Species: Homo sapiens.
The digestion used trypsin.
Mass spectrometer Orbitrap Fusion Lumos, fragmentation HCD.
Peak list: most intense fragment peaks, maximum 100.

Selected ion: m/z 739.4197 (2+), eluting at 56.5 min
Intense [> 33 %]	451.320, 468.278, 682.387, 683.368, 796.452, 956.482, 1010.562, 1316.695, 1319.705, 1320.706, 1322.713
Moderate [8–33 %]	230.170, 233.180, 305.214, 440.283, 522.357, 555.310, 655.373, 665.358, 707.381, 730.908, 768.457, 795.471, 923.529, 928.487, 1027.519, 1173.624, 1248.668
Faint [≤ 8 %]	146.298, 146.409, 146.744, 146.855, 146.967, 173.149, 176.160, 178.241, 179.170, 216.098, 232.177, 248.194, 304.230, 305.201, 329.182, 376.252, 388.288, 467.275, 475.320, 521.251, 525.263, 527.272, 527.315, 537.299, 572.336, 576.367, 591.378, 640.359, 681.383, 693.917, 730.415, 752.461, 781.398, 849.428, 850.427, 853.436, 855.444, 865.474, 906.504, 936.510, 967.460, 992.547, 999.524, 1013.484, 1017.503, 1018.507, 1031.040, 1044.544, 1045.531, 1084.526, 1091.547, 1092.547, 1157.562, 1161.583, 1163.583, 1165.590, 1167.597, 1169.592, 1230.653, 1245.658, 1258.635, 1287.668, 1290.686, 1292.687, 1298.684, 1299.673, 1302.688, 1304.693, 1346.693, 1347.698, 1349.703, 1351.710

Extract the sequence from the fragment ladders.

Since the precursor at m/z 739.4197 has charge 2+, its neutral mass is 1476.825 Da.

y fragments, read from the C-terminus, starting with one water and one proton (19.018):
y1 451.320: +432.302 = K(+304.21)
y2 522.357: +71.037 = A
y3 682.387: +160.030 = C(+57.02)
y4 795.471: +113.084 = L/I
y5 923.529: +128.058 = Q
y6 1010.562: +87.033 = S
Difference between MH+ and the last y ion: 467.27 = Y with the terminal +304.21

Reading the b ions from the N-terminus, with a proton (1.007) as the start:
b1 468.278: +467.271 = Y with the terminal +304.21
b2 555.310: +87.032 = S
b3 683.368: +128.058 = Q
b4 796.452: +113.084 = L/I
b5 956.482: +160.030 = C(+57.02)
b6 1027.519: +71.037 = A
Difference between MH+ less water and the last b ion: 432.30 = K(+304.21)

The spectrum is assigned to (+304.21)-YSQIC(+57.02)AK(+304.21), calculated mass 1476.826 Da. The masses do not tell L from I, so that choice is not read from the ladders.

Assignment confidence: 99%
Assigned peaks: 216.098 -> int SQ | 305.214 -> whole tag | 329.182 -> int SQI | 440.283 -> a(1) | 451.320 -> y(1) | 468.278 -> b(1) | 522.357 -> y(2) | 527.315 -> a(2) | 537.299 -> b(2)-18 | 555.310 -> b(2) | 655.373 -> a(3) | 665.358 -> b(3)-18 | 682.387 -> y(3) | 683.368 -> b(3) | 730.415 -> precursor-18(2+) | 730.908 -> precursor-17(2+) | 768.457 -> a(4) | 795.471 -> y(4) | 796.452 -> b(4) | 906.504 -> y(5)-17 | 923.529 -> y(5) | 928.487 -> a(5) | 956.482 -> b(5) | 992.547 -> y(6)-18 | 999.524 -> a(6) | 1010.562 -> y(6) | 1027.519 -> b(6)